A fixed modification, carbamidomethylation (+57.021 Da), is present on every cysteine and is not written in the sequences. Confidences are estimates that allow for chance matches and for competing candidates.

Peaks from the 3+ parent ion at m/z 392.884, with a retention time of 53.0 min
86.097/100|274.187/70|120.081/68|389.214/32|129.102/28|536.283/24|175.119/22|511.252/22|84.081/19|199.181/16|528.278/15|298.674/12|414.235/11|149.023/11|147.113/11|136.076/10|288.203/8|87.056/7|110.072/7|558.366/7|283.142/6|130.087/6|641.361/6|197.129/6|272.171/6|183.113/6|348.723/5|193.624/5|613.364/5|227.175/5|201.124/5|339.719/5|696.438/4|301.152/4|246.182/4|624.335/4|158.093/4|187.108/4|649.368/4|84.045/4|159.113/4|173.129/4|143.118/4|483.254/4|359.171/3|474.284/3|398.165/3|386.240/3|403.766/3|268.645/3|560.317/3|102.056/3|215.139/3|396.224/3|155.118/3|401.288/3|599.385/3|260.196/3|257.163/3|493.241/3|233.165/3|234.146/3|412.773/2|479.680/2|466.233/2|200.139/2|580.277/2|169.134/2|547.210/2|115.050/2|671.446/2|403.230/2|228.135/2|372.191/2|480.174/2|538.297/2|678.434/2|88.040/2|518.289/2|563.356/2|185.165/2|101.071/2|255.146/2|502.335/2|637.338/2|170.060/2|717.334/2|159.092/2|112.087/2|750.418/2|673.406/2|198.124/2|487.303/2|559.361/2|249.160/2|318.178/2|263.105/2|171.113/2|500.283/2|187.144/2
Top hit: KGDINIFDVR
Estimated confidence: confident
Molecular formula: C52H85N15O16
Calculated mass: 1175.6299 Da
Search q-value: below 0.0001
Precursor neutral mass: 1175.630 Da
Stretches of unproven order: K1-D3
Assigned peaks: K-NH3 immonium (84.081) | L/I immonium (86.097) | N immonium (87.056) | D immonium (88.040) | R-NH3 immonium (112.087) | F immonium (120.081) | y1-NH3 (158.093) | y1 (175.119) | internal IN-CO (200.139) | internal IN (228.135) | y2-NH3 (257.163) | internal FD (263.105) | y4++ (268.645) | y2 (274.187) | b3-H2O (283.142) | b3 (301.152) | y3-NH3 (372.191) | a4 (386.240) | y3 (389.214) | b4-H2O (396.224) | b4 (414.235) | a5 (500.283) | b5-NH3 (511.252) | b5 (528.278) | y4 (536.283) | a6 (613.364) | b6-NH3 (624.335) | b6 (641.361) | y5 (649.368)

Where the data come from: Biological source: Nasonia vitripennis. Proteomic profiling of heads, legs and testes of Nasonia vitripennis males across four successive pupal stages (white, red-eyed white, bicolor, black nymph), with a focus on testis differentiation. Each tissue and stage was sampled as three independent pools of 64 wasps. The digest was prepared with trypsin. Spectra were acquired on Q Exactive HF.